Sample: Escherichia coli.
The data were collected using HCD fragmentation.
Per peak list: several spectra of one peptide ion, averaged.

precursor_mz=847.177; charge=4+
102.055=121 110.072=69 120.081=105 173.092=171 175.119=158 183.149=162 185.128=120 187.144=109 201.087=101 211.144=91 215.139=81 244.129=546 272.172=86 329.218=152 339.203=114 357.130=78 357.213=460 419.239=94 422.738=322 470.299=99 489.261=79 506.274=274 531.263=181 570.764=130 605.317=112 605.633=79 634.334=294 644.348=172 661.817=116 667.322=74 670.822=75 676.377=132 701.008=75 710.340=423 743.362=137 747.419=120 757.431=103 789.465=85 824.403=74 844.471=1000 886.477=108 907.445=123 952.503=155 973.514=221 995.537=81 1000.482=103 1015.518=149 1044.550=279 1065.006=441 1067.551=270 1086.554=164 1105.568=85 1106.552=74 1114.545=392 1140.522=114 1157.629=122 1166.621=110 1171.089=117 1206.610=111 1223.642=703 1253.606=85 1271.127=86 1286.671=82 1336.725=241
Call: LEVNRDHLLDELDHN(+0.98)WEVLAEPIQTVMR
Match confidence: 50%
Competing matches: LEVN(+0.98)RDHLLDELDHNWEVLAEPIQTVMR (40%)
Same sequence; the site is what is uncertain.
Protein: Adenylosuccinate lyase (purB, P0AB89) | Taxon: Escherichia coli
Assigned peaks under the best match:
ion	m/z
y7	844.471
b6-NH3	710.340
y7^2+	422.738
y5	634.334
y9	1044.550
y4	506.274
y8	973.514
y1	175.119
y10	1157.629
E immonium	102.055
y6	747.419
internal PIQ	339.203
a2	215.139
b8^2+	489.261
b15^3+	605.633
H immonium	110.072